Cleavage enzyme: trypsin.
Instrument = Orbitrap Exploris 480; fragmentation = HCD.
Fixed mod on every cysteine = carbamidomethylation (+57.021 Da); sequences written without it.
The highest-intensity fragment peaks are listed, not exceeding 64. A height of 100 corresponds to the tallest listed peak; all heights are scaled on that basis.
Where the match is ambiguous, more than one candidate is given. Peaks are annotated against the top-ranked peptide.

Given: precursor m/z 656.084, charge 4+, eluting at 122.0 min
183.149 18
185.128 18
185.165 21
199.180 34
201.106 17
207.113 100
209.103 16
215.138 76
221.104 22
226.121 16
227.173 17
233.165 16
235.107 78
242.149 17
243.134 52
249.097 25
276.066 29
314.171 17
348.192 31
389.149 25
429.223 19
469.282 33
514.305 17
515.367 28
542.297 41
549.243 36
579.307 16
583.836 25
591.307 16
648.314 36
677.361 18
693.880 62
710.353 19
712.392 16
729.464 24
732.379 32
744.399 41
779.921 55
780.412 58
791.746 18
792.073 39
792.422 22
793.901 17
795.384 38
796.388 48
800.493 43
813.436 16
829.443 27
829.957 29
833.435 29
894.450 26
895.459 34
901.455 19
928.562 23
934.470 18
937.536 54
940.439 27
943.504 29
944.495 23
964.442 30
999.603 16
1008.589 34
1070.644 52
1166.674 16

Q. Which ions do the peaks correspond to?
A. 515.367 = y4, 729.464 = y6, 800.493 = y7, 469.282 = y8^2, 1008.589 = y9, 1166.674 = y11, 583.836 = y11^2, 693.880 = y13^2, 744.399 = y14^2, 779.921 = y15^2, 829.443 = y16^2, 943.504 = y18^2, 235.107 = b2, 348.192 = b3, 964.442 = b8, 207.113 = a2, 314.171 = internal VDV, 389.149 = internal LCD

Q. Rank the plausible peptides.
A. SFILCDPMVATGYSAAHAVDVLKR, 0.99

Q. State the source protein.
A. Uracil phosphoribosyltransferase (upp, Q1LQA2), residues 130 to 153.

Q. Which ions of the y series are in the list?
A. y4, y6, y7, y8, y9, y11, y13, y14, y15, y16 and y18.

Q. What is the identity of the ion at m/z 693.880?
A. Identity of m/z 693.880: y13^2 - the last 13 residues (GYSAAHAVDVLKR), charge 2+.

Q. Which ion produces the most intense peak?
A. m/z 207.113 represents a2, namely the first 2 residues (SF), charge 1+, minus CO.